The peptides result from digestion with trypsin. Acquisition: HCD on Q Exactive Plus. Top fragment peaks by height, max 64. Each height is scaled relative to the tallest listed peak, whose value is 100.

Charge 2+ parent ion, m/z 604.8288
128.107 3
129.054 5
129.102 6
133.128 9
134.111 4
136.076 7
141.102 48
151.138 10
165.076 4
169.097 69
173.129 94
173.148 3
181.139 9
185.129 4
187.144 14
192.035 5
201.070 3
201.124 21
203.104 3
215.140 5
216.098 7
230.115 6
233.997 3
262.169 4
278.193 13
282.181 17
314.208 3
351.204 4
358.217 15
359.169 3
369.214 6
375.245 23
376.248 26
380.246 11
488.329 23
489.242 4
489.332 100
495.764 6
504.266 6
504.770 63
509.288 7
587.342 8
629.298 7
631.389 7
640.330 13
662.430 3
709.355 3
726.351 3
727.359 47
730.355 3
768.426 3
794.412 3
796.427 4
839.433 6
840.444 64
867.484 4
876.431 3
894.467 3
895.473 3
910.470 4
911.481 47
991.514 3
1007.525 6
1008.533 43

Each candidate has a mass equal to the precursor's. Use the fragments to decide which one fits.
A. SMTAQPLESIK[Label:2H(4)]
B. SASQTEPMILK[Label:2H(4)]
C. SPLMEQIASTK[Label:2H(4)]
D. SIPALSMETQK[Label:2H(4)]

D: SIPALSMETQK[Label:2H(4)]. Totals of matched b and y ions: 1 for A, 1 for B, 3 for C and 11 for D.

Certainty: 0.99
Matched peaks: y1-H2O = 133.128 | y1-NH3 = 134.111 | int PA-CO = 141.102 | y1 = 151.138 | int PA = 169.097 | a2 = 173.129 | int AL = 185.129 | b2 = 201.124 | int TQ = 230.115 | y2-NH3 = 262.169 | int IPA = 282.181 | b4-H2O = 351.204 | b4 = 369.214 | y3 = 380.246 | y9-H2O++ = 495.764 | y9++ = 504.770 | y4 = 509.288 | int PALSME = 629.298 | y5 = 640.330 | y6-H2O = 709.355 | y6 = 727.359 | y7 = 840.444 | y8 = 911.481 | y9-NH3 = 991.514 | y9 = 1008.533